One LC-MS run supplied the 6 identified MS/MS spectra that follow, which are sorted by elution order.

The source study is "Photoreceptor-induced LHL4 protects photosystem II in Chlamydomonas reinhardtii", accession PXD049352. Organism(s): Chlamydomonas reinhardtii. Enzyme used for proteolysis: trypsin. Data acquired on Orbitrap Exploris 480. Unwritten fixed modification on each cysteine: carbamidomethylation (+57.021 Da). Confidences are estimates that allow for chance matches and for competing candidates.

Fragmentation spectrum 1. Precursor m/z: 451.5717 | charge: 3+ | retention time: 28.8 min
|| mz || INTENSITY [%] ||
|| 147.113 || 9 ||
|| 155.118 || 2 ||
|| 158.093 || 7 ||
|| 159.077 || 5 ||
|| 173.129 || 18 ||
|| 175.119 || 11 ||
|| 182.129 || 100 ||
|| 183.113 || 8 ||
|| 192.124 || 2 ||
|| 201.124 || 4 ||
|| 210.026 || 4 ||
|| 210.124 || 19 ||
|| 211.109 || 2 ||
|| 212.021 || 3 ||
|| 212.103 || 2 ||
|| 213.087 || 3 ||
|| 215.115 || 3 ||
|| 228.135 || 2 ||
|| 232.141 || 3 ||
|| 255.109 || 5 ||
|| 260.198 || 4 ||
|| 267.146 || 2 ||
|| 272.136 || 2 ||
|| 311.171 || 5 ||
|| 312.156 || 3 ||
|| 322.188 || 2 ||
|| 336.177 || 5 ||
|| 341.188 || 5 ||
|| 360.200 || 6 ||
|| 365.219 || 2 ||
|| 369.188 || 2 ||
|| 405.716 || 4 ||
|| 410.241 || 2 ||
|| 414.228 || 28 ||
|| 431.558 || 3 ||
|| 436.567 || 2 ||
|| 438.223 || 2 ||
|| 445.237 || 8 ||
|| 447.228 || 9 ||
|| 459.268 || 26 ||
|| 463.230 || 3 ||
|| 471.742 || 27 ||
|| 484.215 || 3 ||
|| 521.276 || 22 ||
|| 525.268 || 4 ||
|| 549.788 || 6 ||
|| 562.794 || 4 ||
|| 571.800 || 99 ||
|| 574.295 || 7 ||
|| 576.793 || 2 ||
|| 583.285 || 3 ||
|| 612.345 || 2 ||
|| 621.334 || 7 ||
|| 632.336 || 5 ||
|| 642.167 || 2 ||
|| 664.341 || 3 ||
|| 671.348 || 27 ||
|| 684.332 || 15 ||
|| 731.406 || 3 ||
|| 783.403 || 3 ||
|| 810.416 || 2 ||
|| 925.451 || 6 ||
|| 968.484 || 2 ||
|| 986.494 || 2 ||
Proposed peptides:
  (pyro)-QVTVDRPDVQGR - 90%
Modified residues: cyclisation to pyroglutamate on the N-terminus | Calculated mass: 1351.6844 Da | Error: +6.5 ppm | Bonds covered: 11 of 11 | Protein match: AAA+ ATPase domain-containing protein (CHLRE_12g485800v5, A8IL08)
Annotated peaks:
- 175.12: y1
- 232.14: y2
- 360.20: y3
- 459.27: y4
- 574.30: y5
- 671.35: y6
- 336.18: y6²⁺
- 414.23: y7²⁺
- 471.74: y8²⁺
- 521.28: y9²⁺
- 571.80: y10²⁺
- 621.33: y11²⁺
- 211.11: b2
- 312.16: b3
- 158.09: y1-NH3
- 215.12: y2-NH3
- 810.42: y7-NH3
- 405.72: y7-NH3²⁺
- 925.45: y8-NH3
- 463.23: y8-NH3²⁺
- 562.79: y10-H2O²⁺
- 664.34: b6-H2O
- 183.11: a2
- 173.13: int(VT-CO)
- 201.12: int(VT)
- 213.09: int(PD)
- 228.14: int(VQ)
- 272.14: int(DR)
- 369.19: int(DRP)
- 484.22: int(DRPD)

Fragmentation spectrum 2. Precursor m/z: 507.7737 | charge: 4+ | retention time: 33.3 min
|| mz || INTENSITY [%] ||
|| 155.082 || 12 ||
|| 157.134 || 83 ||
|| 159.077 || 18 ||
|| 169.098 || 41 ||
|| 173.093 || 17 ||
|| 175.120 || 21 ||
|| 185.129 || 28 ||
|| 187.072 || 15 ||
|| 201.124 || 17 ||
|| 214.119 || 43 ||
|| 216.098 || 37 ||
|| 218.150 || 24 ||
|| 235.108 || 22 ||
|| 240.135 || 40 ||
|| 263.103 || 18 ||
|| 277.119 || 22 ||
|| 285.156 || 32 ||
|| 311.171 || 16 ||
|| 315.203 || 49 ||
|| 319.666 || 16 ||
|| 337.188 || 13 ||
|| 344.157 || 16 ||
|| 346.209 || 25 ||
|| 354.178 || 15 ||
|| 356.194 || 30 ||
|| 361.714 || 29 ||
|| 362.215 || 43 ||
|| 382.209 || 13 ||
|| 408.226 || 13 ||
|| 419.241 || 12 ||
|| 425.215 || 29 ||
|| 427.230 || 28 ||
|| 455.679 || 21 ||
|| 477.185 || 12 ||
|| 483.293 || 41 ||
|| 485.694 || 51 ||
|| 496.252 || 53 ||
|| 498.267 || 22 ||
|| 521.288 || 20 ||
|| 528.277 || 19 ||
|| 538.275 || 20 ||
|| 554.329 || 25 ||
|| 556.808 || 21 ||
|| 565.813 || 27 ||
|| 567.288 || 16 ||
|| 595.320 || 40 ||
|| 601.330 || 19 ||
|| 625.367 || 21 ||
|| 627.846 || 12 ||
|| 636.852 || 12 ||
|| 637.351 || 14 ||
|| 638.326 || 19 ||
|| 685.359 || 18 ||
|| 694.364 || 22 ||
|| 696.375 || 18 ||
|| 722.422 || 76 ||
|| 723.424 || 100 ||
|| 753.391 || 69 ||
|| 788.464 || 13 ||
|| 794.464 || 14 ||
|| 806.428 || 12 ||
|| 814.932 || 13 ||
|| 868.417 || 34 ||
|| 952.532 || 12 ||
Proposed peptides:
  AISQQLDAAAGAKKEAEGAAK - 90%
Modified residues: none | Calculated mass: 2027.0647 Da | Error: +0.5 ppm | Bonds covered: 9 of 20 | Protein match: Plastid lipid-associated protein/fibrillin conserved domain-containing protein (CHLRE_07g325736v5, A0A2K3DJF7)
Annotated peaks:
- 218.15: y2
- 346.21: y4
- 565.81: y12²⁺
- 601.33: y13²⁺
- 636.85: y14²⁺
- 694.36: y15²⁺
- 814.93: y17²⁺
- 185.13: b2
- 528.28: b5
- 201.12: y2-NH3
- 521.29: y11-H2O²⁺
- 556.81: y12-H2O²⁺
- 627.85: y14-H2O²⁺
- 685.36: y15-H2O²⁺
- 806.43: y17-NH3²⁺
- 382.21: b4-H2O
- 157.13: a2
- 214.12: int(AAA)
- 344.16: int(SQQ)
- 637.35: y14²⁺ isotope

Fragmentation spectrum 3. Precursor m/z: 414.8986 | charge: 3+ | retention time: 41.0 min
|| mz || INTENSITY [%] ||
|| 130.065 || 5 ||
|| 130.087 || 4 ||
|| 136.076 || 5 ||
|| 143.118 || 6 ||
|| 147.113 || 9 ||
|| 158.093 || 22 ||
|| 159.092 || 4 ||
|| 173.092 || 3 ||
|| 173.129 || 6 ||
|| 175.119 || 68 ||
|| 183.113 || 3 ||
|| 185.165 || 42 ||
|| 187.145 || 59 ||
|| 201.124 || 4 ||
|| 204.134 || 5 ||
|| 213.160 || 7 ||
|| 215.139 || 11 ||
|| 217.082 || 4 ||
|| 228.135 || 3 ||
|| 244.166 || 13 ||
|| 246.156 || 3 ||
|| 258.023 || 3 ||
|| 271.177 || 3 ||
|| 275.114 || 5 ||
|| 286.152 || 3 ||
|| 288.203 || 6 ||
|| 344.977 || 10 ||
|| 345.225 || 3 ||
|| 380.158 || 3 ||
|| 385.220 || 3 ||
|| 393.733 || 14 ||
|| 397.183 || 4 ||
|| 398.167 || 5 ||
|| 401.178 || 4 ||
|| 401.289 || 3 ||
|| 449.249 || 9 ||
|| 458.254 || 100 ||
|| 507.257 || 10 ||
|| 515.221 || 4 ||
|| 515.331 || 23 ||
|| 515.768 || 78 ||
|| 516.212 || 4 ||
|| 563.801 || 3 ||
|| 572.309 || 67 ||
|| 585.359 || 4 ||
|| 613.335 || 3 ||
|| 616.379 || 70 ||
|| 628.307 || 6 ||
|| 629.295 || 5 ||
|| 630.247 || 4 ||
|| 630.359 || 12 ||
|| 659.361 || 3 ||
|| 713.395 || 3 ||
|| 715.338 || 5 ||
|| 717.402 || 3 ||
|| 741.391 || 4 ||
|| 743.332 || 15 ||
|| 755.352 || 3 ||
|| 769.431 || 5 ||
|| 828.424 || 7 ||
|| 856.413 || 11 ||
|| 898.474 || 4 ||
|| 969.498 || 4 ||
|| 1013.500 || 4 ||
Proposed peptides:
  VLDERDNLIR - 99%
Modified residues: none | Calculated mass: 1241.6728 Da | Error: +0.9 ppm | Bonds covered: 9 of 9 | Protein match: ATP synthase subunit b', chloroplastic (ATPF2, A8J785)
Annotated peaks:
- 175.12: y1
- 288.20: y2
- 401.29: y3
- 515.33: y4
- 630.36: y5
- 393.73: y6²⁺
- 458.25: y7²⁺
- 515.77: y8²⁺
- 572.31: y9²⁺
- 213.16: b2
- 613.34: b5
- 158.09: y1-NH3
- 271.18: y2-NH3
- 769.43: y6-NH3
- 385.22: y6-NH3²⁺
- 898.47: y7-NH3
- 449.25: y7-H2O²⁺
- 1013.50: y8-NH3
- 507.26: y8-NH3²⁺
- 563.80: y9-NH3²⁺
- 185.17: a2
- 228.14: int(NL)
- 286.15: int(ER)
- 401.18: int(DER)
- 515.22: int(ERDN)

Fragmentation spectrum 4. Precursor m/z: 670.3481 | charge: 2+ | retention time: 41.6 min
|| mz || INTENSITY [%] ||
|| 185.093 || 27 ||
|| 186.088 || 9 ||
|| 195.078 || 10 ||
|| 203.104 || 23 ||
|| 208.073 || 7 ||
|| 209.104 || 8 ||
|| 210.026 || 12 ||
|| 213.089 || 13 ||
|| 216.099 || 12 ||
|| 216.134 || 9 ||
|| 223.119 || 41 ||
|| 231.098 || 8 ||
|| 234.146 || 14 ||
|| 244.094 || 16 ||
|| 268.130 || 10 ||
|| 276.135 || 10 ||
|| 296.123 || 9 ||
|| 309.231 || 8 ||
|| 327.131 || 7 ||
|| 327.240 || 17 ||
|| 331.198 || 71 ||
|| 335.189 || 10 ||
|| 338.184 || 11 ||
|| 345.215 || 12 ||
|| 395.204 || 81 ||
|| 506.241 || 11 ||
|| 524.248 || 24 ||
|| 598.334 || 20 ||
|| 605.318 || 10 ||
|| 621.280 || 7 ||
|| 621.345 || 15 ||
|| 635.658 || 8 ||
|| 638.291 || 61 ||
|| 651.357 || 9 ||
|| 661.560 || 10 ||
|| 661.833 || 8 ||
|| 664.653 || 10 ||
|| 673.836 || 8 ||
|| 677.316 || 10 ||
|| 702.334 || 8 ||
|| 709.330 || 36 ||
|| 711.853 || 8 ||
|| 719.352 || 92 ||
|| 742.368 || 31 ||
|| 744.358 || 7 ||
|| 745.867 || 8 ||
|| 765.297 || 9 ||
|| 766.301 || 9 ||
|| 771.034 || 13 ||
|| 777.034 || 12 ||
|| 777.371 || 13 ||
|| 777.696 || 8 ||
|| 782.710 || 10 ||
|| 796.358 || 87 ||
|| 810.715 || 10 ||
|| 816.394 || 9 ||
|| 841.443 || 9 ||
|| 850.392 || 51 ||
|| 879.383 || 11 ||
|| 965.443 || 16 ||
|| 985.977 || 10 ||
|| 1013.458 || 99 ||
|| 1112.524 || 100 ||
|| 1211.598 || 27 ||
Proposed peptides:
  KVVYMPSCVTR - 99%
Modified residues: only the fixed ones | Calculated mass: 1338.6788 Da | Error: +2.1 ppm | Bonds covered: 5 of 10 | Protein match: D-lactate dehydrogenase (cytochrome) (CHLRE_06g288700v5, A8J2E9)
Annotated peaks:
- 719.35: y6
- 850.39: y7
- 1013.46: y8
- 1112.52: y9
- 1211.60: y10
- 327.24: b3
- 621.35: b5
- 309.23: b3-H2O
- 661.83: precursor-NH3²⁺

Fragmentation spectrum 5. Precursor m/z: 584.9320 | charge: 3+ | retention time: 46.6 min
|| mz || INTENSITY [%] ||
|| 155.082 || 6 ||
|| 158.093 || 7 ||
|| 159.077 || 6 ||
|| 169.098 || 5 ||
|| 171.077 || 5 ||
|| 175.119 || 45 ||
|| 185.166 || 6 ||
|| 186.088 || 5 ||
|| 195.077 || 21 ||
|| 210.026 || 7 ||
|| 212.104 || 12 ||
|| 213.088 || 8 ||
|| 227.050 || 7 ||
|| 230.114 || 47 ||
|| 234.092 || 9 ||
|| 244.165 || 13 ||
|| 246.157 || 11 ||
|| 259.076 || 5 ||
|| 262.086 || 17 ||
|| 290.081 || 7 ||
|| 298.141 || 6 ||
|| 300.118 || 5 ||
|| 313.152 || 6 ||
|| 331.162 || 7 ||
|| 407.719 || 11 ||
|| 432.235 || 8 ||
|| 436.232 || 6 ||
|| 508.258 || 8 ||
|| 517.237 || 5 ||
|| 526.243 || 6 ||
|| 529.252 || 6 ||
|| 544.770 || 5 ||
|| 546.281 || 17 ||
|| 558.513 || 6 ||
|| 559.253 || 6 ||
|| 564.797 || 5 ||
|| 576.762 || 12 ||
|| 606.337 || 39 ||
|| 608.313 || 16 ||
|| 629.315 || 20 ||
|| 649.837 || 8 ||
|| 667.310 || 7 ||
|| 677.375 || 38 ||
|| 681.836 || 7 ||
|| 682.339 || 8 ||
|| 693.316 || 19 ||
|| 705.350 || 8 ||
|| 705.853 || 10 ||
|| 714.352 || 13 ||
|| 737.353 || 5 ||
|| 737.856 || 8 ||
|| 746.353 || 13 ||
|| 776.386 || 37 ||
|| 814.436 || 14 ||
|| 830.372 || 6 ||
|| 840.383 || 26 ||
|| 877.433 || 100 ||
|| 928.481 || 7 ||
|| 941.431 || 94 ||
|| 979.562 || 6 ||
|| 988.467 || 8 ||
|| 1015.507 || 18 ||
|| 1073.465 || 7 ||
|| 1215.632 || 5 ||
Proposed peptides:
  TCEM(ox)SLSNHAGINFR - 99%
Modified residues: oxidation on M4 | Calculated mass: 1751.7719 Da | Error: +1.3 ppm | Bonds covered: 11 of 14
Annotated peaks:
- 175.12: y1
- 436.23: y3
- 606.34: y5
- 677.38: y6
- 814.44: y7
- 407.72: y7²⁺
- 928.48: y8
- 1015.51: y9
- 508.26: y9²⁺
- 564.80: y10²⁺
- 1215.63: y11
- 608.31: y11²⁺
- 681.84: y12²⁺
- 746.35: y13²⁺
- 262.09: b2
- 158.09: y1-NH3
- 649.84: y12-CH4SO²⁺
- 714.35: y13-CH4SO²⁺
- 737.35: y13-H2O²⁺
- 234.09: a2
- 682.34: y12²⁺ isotope
- 737.86: y13-H2O²⁺ isotope
Probable second peptide in the scan: TQTFM(ox)NWAR/2 at m/z 585.77, with b2 230.11, y2 246.16, b3 331.16, y3 432.24, y4 546.28, y5 693.32, y6 840.38, y7 941.43

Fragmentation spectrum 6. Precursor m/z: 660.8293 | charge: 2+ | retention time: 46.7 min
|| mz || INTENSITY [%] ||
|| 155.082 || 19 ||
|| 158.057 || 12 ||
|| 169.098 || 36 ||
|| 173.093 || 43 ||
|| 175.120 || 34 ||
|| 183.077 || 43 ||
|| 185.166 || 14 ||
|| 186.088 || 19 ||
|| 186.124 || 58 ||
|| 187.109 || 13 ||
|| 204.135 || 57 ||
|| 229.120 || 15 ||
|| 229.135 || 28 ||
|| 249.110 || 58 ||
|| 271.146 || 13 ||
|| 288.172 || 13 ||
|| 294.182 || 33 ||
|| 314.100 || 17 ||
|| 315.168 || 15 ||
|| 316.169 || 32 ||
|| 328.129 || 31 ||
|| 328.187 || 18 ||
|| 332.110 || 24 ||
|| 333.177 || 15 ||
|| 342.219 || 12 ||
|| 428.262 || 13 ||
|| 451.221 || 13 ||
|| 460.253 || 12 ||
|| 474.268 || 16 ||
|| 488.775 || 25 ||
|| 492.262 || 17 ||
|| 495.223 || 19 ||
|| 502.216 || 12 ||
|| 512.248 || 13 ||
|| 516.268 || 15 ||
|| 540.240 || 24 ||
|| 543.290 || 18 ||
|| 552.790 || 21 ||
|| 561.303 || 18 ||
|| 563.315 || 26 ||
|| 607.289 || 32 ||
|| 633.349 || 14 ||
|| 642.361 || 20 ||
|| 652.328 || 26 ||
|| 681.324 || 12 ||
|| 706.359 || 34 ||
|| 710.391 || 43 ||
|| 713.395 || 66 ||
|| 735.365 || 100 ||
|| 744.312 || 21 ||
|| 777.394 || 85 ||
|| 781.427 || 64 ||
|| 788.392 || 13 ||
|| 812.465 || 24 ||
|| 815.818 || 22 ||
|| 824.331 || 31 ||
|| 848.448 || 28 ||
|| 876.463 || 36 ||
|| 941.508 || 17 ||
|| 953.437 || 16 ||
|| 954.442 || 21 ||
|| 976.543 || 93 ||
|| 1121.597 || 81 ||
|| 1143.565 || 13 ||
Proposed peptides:
  LDSEVAVDVM(ox)AR - 90%
Modified residues: oxidation on M10 | Calculated mass: 1319.6391 Da | Error: +3.7 ppm | Bonds covered: 7 of 11 | Protein match: Uncharacterized protein (CHLRE_10g452450v5, A0A2K3DB95)
Annotated peaks:
- 175.12: y1
- 492.26: y4
- 607.29: y5
- 706.36: y6
- 777.39: y7
- 876.46: y8
- 229.12: b2
- 428.26: y4-CH4SO
- 543.29: y5-CH4SO
- 642.36: y6-CH4SO
- 713.40: y7-CH4SO
- 812.47: y8-CH4SO
- 941.51: y9-CH4SO
- 1143.57: y11-CH4SO